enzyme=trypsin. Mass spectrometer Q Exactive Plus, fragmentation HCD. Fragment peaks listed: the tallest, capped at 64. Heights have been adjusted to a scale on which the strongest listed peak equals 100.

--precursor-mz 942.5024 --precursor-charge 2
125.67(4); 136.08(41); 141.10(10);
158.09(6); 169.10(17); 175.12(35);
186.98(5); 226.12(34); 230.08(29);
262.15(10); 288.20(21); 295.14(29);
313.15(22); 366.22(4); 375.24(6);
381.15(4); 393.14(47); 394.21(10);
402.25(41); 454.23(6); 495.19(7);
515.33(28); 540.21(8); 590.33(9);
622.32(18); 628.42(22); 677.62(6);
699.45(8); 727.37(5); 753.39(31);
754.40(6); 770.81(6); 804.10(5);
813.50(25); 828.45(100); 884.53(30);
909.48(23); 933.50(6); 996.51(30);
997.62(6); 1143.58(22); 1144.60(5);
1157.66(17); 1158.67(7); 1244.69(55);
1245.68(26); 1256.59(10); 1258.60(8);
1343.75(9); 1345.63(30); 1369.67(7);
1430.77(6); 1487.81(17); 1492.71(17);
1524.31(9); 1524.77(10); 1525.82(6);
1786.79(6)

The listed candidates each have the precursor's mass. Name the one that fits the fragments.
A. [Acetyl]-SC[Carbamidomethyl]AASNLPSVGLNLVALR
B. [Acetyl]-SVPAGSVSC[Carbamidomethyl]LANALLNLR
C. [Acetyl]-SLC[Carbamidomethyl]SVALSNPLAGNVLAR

(B)
Matched fragment ions of the b and y series: 2 for A, 19 for B and 2 for C.

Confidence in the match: high
Explained peaks:
828.45  y16^2
1244.69  y11
402.25  y3
175.12  y1
226.12  int PAG
884.53  y8
515.33  y4
813.50  y7
313.15  int PAGS
628.42  y5
288.20  y2
622.32  b7-H2O
1157.66  y10
1487.81  y14
169.10  int PA
1256.59  b13
141.10  int PA-CO
1343.75  y12
699.45  y6
1369.67  b14
1430.77  y13
454.23  b5
933.50  precursor-H2O^2
997.62  y9
158.09  y1-NH3
727.37  b8
Looks chimeric with: NDYFSDFSGVYSQISR [z=2] - b2 230.08, y2 262.15, y3 375.24, b3 393.14, b4 540.21, y5 590.33, y8 909.48, y9 996.51, y10 1143.58, y11 1258.60, y13 1492.71